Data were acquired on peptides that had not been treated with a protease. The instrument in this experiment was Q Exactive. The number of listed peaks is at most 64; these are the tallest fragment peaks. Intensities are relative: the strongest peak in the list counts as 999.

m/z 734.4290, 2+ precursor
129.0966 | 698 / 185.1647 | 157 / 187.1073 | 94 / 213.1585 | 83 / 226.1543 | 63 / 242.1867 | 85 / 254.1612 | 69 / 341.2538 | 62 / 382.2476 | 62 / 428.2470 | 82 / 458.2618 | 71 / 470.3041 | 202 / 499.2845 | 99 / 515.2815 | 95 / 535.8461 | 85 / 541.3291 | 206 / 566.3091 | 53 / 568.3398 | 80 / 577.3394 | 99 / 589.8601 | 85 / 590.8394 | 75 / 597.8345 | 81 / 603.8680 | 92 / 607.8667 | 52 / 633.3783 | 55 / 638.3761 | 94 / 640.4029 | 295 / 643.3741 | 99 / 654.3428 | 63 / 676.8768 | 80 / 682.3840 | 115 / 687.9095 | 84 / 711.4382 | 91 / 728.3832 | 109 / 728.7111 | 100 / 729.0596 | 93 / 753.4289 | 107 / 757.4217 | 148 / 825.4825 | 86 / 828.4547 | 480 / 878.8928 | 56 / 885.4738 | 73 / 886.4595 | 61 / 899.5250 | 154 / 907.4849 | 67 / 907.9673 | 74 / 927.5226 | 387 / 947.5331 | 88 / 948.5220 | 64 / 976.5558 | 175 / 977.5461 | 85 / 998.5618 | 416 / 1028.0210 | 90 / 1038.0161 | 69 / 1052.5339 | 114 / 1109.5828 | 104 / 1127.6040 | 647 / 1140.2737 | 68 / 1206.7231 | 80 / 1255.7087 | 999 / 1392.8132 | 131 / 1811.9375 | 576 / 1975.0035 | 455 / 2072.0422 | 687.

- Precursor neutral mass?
  1466.843 Da, found by subtracting 1.00728 from the m/z and multiplying the difference by 2.

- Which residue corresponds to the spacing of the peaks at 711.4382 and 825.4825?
  Gap: 114.0443 | Match: asparagine (N) | Residue mass: 114.0429

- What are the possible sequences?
  VLKEAVANKGPVSVG
Posterior probability: 99%

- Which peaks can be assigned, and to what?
  185.1647 a2, 187.1073 int. VS, 213.1585 b2, 242.1867 int. LK, 341.2538 b3, 382.2476 int. KGPV, 428.2470 int. KEAV, 458.2618 y5, 470.3041 b4, 515.2815 y6, 541.3291 b5, 603.8680 b12^2+, 638.3761 b13-18^2+, 640.4029 b6, 643.3741 y7, 687.9095 b14-18^2+, 711.4382 b7, 757.4217 y8, 825.4825 b8, 828.4547 y9, 927.5226 y10, 998.5618 y11, 1109.5828 y12-18, 1127.6040 y12, 1206.7231 b12, 1255.7087 y13, 1392.8132 b14

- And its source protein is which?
  Cathepsin S (CTSS, P25774), residues 237 to 251.